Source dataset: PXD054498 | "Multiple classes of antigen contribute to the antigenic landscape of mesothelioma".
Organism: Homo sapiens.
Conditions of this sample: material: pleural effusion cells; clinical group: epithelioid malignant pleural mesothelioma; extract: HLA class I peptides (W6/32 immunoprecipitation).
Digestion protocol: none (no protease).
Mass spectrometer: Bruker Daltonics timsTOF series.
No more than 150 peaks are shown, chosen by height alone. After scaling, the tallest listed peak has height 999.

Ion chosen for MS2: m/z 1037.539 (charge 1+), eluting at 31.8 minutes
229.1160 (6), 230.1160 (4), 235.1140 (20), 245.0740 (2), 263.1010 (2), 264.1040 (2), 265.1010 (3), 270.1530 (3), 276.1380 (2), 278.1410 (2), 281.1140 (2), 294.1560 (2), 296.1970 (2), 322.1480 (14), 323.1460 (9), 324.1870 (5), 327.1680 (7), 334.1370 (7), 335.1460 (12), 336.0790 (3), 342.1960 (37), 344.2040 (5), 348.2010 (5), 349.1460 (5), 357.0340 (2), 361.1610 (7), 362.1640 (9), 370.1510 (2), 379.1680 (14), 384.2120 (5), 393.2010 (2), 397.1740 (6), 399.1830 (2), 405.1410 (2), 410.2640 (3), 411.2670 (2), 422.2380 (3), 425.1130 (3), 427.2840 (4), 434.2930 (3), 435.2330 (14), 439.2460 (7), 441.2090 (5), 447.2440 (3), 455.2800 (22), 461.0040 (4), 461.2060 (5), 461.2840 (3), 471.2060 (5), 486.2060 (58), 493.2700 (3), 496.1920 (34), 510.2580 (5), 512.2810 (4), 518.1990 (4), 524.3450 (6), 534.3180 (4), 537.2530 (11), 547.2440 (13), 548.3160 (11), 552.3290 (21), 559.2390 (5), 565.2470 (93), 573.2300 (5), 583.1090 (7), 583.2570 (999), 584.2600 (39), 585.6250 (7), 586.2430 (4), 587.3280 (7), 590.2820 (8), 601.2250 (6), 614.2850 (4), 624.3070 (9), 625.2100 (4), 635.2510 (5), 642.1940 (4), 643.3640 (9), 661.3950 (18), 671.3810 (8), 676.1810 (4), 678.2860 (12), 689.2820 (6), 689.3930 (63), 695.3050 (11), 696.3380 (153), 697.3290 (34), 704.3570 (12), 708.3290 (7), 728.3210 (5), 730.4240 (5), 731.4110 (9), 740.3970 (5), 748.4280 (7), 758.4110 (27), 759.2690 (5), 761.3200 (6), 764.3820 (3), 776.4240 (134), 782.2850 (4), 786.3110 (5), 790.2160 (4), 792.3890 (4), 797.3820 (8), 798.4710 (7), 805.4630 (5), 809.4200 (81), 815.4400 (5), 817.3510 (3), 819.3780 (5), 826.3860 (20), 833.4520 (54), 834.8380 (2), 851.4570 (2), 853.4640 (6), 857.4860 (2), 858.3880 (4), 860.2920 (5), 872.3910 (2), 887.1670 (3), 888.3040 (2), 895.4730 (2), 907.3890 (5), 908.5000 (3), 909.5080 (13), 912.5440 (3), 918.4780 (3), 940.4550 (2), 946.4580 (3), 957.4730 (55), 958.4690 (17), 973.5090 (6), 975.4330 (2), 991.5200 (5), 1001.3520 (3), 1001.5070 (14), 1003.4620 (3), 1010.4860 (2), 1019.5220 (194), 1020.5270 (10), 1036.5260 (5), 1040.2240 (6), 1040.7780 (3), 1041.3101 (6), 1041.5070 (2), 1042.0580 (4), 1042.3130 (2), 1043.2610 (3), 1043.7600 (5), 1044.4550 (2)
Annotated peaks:
b2	229.1160
internal PH	235.1140
internal PHS	322.1480
b3	342.1960
internal IPH	348.2010
y3	349.1460
internal PHSG	379.1680
a4	427.2840
internal IPHS	435.2330
b4	455.2800
internal IIPH	461.2840
y4	486.2060
a5	524.3450
b5-H2O	534.3180
b5	552.3290
y5-H2O	565.2470
y5	583.2570
y5 13C	584.2600
a6	661.3950
b6-H2O	671.3810
b6	689.3930
y6	696.3380
a7	748.4280
b7-H2O	758.4110
b7	776.4240
y7	809.4200
b8-H2O	815.4400
b8	833.4520
y8	908.5000
precursor-H2O	1019.5220
precursor-H2O 13C	1020.5270
Leading candidate: EVIIPHSGW 0.99
PTMs: none
Elemental formula: C49H72N12O13
Bonds covered: 8 of 8
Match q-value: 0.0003
Source protein: Catenin delta-1 (CTNND1, O60716)
Position in protein: 500-508
Precursor neutral mass: 1036.532 Da
Stretches of unproven order: none